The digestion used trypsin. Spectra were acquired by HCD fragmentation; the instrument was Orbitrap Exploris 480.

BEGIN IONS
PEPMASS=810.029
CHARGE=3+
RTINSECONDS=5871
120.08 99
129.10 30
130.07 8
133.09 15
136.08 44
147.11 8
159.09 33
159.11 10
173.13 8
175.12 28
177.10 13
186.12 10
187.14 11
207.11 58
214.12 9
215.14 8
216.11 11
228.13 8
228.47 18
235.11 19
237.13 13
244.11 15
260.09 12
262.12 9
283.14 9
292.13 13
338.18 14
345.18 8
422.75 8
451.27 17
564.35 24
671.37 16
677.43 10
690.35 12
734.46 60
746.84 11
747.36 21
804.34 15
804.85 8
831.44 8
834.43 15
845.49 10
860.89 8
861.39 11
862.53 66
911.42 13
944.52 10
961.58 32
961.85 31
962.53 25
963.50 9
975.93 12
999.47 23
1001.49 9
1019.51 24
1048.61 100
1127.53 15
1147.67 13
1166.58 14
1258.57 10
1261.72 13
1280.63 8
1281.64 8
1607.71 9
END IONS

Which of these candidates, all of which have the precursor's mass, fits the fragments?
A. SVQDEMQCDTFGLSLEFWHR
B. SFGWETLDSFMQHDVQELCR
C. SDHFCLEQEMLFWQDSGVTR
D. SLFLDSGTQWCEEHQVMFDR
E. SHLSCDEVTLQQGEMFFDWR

B. The b and y ions that match come to 1 for A, 12 for B, 1 for C, 2 for D and 2 for E.

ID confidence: very high
Assignments: 120.08 is imm. F; 159.09 is imm. W; 175.12 is y1; 207.11 is a2; 235.11 is b2; 292.13 is b3; 746.84 is y12^2+; 804.34 is y13^2+; 860.89 is y14^2+; 861.39 is y14^2+ iso1; 911.42 is y15^2+; 975.93 is y16^2+; 999.47 is y8; 1127.53 is y9; 1258.57 is y10; 1607.71 is y13
Another precursor seems to contribute: SDGIKGLYQGFNVSVQGIIIYR (3+), giving 260.09 is b3; 338.18 is y2; 451.27 is y3; 564.35 is y4; 671.37 is b7; 677.43 is y5; 734.46 is y6; 834.43 is b8; 961.58 is y8; 1019.51 is b10; 1048.61 is y9; 1166.58 is b11; 1280.63 is b12